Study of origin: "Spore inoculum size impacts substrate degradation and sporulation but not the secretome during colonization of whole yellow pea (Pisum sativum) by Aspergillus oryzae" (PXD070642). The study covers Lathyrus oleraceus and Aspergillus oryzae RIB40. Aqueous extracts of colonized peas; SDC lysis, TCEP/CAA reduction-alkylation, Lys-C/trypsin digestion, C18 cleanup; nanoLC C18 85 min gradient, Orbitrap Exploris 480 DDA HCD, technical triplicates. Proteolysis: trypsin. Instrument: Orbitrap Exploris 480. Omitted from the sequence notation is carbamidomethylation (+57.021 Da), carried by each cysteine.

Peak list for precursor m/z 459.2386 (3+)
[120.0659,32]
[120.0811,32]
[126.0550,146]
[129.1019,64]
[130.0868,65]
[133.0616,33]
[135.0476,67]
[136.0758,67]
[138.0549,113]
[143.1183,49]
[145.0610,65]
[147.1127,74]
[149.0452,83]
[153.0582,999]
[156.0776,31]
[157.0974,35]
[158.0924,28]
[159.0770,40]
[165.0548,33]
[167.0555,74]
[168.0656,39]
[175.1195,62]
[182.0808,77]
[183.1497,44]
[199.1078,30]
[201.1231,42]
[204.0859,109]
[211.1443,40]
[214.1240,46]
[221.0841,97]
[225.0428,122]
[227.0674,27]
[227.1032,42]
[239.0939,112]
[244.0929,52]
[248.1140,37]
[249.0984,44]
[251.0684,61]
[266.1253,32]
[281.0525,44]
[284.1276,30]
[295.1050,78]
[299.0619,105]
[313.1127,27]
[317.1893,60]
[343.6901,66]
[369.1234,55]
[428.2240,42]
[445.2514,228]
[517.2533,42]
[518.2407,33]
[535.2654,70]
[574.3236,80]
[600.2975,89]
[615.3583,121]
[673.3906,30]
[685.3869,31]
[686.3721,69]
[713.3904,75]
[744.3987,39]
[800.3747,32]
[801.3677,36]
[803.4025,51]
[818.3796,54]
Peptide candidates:
  QHPATPEGIQAAR	very high
Theoretical neutral mass: 1374.7004 Da | Cleavages seen: 8 of 12 | Source protein: phosphoribosylglycinamide formyltransferase 1 (AO090011000545, Q2U085) | Location: 68-80 | Protein's organism: Aspergillus oryzae | Observed mass: 1374.694 Da | Residues whose order the peaks leave open: Q1-H2, P3-T5
Ion assignments: 158.09 y_1-NH3+; 175.12 y_1+; 248.11 b_2-H2O+; 249.10 b_2-NH3+; 266.13 b_2+; 317.19 y_3+; 428.22 y_4-NH3+; 445.25 y_4+; 517.25 b_5-H2O+; 518.24 b_5-NH3+; 535.27 b_5+; 615.36 y_6+; 744.40 y_7+; 800.37 b_8-H2O+; 818.38 b_8+